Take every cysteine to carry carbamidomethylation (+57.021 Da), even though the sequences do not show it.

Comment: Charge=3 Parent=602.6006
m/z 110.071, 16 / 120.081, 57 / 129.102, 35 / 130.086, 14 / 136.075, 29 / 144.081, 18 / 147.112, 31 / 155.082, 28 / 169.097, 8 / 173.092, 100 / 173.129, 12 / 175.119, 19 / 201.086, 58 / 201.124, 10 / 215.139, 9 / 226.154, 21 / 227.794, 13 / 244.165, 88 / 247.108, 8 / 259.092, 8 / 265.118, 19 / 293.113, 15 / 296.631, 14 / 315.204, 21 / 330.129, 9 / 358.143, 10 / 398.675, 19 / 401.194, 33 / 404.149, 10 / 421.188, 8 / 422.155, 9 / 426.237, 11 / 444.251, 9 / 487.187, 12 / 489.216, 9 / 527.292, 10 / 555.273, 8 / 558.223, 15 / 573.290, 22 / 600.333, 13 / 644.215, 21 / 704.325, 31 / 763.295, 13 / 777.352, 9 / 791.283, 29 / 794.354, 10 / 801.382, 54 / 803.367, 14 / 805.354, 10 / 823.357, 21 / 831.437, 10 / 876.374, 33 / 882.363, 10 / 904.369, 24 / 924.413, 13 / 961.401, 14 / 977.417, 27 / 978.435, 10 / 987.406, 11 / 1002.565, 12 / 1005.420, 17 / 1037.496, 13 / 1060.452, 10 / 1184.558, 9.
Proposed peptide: AEEYEFLTPMEEAPK and a sodium ion in place of a proton (+21.982 Da), position not fixed by the fragments, good
Fragment annotation:
m/z 110.071, 16 [unknown] / 120.081, 57 [imm(F)] / 129.102, 35 [y1-H2O] / 130.086, 14 [y1-NH3] / 136.075, 29 [imm(Y)] / 144.081, 18 [unknown] / 147.112, 31 [y1] / 155.082, 28 [unknown] / 169.097, 8 [internal AP] / 173.092, 100 [a2] / 173.129, 12 [unknown] / 175.119, 19 [unknown] / 201.086, 58 [b2] / 201.124, 10 [unknown] / 215.139, 9 [internal LT] / 226.154, 21 [y2-H2O] / 227.794, 13 [unknown] / 244.165, 88 [y2] / 247.108, 8 [unknown] / 259.092, 8 [internal EE] / 265.118, 19 [internal EY-CO] / 293.113, 15 [internal EY] / 296.631, 14 [unknown] / 315.204, 21 [y3] / 330.129, 9 [b3] / 358.143, 10 [internal PME] / 398.675, 19 [unknown] / 401.194, 33 [y7^2] / 404.149, 10 [unknown] / 421.188, 8 [unknown] / 422.155, 9 [internal EEY] / 426.237, 11 [y4-H2O] / 444.251, 9 [y4] / 487.187, 12 [internal PMEE] / 489.216, 9 [unknown] / 527.292, 10 [unknown] / 555.273, 8 [y5-H2O] / 558.223, 15 [internal PMEEA] / 573.290, 22 [y5] / 600.333, 13 [unknown] / 644.215, 21 [b5] / 704.325, 31 [y6] / 763.295, 13 [a6] / 777.352, 9 [unknown] / 791.283, 29 [b6] / 794.354, 10 [y13-H2O^2] / 801.382, 54 [y7] / 803.367, 14 [y13^2] / 805.354, 10 [unknown] / 823.357, 21 [unknown] / 831.437, 10 [unknown] / 876.374, 33 [a7] / 882.363, 10 [unknown] / 904.369, 24 [b7] / 924.413, 13 [unknown] / 961.401, 14 [unknown] / 977.417, 27 [a8] / 978.435, 10 [unknown] / 987.406, 11 [b8-H2O] / 1002.565, 12 [unknown] / 1005.420, 17 [b8] / 1037.496, 13 [unknown] / 1060.452, 10 [unknown] / 1184.558, 9 [unknown].

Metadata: The sample was taken from Mus musculus. Digestion: trypsin. Run on Orbitrap Exploris 480, fragmented with HCD.